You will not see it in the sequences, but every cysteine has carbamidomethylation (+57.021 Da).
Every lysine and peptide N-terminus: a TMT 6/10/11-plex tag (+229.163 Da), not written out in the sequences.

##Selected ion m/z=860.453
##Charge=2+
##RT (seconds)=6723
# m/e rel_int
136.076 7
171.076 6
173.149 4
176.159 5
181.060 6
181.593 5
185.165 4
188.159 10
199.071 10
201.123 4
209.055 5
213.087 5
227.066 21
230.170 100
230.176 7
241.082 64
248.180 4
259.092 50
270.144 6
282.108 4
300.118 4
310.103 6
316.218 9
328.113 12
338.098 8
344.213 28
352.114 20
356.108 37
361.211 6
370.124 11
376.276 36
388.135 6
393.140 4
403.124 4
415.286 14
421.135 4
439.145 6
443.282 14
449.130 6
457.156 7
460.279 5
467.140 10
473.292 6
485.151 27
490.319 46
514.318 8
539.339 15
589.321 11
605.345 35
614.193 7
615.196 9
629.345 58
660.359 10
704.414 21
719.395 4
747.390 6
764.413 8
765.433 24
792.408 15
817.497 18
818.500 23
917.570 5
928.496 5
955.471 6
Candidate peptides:
  NVADYYPEYK, probability 99%
Mods: only the fixed ones; Molecular formula: C75[13C]8H120N14[15N]2O23; Matched intensity: 36%; Bonds covered: 8 of 9; From protein: V-type proton ATPase subunit (ATP6V0D1, A0A5G2QDQ1); Location: 310-319; Precursor neutral mass: 1718.891 Da; Stretches of unproven order: P7-E8
Fragment ions: 136.08 = Y immonium; 230.17 = tag ion; 316.22 = a1; 344.21 = b1; 376.28 = y1; 415.29 = a2; 443.28 = b2; 514.32 = b3; 539.34 = y2; 629.35 = b4; 764.41 = a5; 765.43 = y4; 792.41 = b5; 928.50 = y5; 955.47 = b6

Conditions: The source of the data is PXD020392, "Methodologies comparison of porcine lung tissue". Source species: Sus scrofa domesticus. The sample: material: lung tissue; tmt mix: control and hydrogen sulfide inhalation lung samples; fraction: fraction 4. Digested with trypsin. Fragmentation: HCD; instrument: Orbitrap Fusion Lumos.